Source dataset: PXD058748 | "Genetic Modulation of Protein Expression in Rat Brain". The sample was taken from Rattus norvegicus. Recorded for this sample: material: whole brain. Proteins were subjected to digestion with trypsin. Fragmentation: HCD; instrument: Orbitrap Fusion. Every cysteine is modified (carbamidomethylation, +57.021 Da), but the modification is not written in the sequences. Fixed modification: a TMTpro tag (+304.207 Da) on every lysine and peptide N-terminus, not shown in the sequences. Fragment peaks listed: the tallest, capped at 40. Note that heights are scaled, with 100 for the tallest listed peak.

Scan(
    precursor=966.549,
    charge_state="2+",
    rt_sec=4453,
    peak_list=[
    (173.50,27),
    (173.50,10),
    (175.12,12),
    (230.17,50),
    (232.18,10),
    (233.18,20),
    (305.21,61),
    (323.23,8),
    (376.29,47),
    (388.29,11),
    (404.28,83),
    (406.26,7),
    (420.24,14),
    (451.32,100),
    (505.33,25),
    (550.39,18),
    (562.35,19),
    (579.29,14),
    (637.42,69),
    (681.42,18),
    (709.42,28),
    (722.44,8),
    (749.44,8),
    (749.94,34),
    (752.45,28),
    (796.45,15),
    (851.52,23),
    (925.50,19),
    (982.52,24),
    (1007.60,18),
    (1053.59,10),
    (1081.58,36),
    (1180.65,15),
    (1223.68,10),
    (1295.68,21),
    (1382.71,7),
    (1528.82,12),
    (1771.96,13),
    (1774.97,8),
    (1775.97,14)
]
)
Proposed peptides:
* VTGFSEGVVDSVK | 99%
PTMs: only the fixed ones; Taxon: Rattus norvegicus; Precursor neutral mass: 1931.083 Da; Order taken from the database: none
Matched peaks: 305.21 (cleaved tag); 376.29 (a1); 404.28 (b1); 451.32 (y1); 505.33 (b2); 550.39 (y2); 562.35 (b3); 637.42 (y3); 681.42 (a4); 709.42 (b4); 752.45 (y4); 796.45 (b5); 851.52 (y5); 925.50 (b6); 982.52 (b7); 1007.60 (y7); 1053.59 (a8); 1081.58 (b8); 1180.65 (b9); 1223.68 (y9); 1295.68 (b10); 1382.71 (b11); 1528.82 (y12)